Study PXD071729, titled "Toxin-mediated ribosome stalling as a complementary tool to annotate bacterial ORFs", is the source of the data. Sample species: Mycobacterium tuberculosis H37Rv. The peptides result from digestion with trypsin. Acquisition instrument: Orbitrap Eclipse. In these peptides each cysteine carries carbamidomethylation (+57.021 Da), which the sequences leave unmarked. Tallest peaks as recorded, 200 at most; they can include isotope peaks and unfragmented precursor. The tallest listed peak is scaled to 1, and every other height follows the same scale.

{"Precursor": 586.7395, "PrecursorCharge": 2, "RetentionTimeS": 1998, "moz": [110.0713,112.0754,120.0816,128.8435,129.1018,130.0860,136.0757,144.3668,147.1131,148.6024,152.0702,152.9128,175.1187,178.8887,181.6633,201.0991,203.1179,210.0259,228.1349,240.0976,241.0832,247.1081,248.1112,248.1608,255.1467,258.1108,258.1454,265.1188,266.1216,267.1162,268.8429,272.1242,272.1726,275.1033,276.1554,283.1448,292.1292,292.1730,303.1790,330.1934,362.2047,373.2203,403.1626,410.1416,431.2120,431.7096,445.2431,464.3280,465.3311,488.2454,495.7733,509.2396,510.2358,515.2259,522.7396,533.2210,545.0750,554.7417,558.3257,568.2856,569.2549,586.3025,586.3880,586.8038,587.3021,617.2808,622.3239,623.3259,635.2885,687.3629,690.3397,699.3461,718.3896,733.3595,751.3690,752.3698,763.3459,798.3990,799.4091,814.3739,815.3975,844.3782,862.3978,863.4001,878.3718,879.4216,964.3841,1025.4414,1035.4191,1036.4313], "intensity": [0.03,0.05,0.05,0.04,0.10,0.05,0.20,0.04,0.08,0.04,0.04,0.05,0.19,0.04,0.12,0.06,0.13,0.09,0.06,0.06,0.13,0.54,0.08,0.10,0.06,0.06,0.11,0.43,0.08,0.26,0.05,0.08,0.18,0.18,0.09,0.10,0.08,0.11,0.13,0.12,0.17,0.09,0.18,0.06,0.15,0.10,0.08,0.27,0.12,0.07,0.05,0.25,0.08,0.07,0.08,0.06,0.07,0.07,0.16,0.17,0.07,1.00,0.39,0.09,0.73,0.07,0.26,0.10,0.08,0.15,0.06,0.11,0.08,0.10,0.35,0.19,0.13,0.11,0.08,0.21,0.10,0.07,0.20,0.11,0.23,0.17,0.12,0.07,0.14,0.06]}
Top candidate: M(+15.99)FDQM(+15.99)DTPR
Probability: 99%
PTMs: oxidation on M1 and oxidation on M5
Formula: C47H73N13O18S2
Error: +0.6 ppm
Bonds covered: 8 of 8
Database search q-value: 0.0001
Protein match: Cyclopropane mycolic acid synthase 3 (pcaA, P9WPB3)
Protein positions: 106-114
Order not fixed by the main ion series: none
Fragment assignments: 120.0816 imm. F, 175.1187 y1, 255.1467 y2-NH3, 267.1162 a2, 272.1726 y2, 373.2203 y3, 410.1416 b3, 488.2454 y4, 554.7417 precursor-CH4SO 2+, 617.2808 y5-H2O, 635.2885 y5, 699.3461 y6-CH4SO, 763.3459 y6, 814.3739 y7-CH4SO, 878.3718 y7, 1025.4414 y8
Probably co-isolated: EYQELM(+15.99)NTK/2 at m/z 586.27, with 147.1131 y1, 248.1608 y2, 362.2047 y3, 509.2396 y4, 622.3239 y5, 751.3690 y6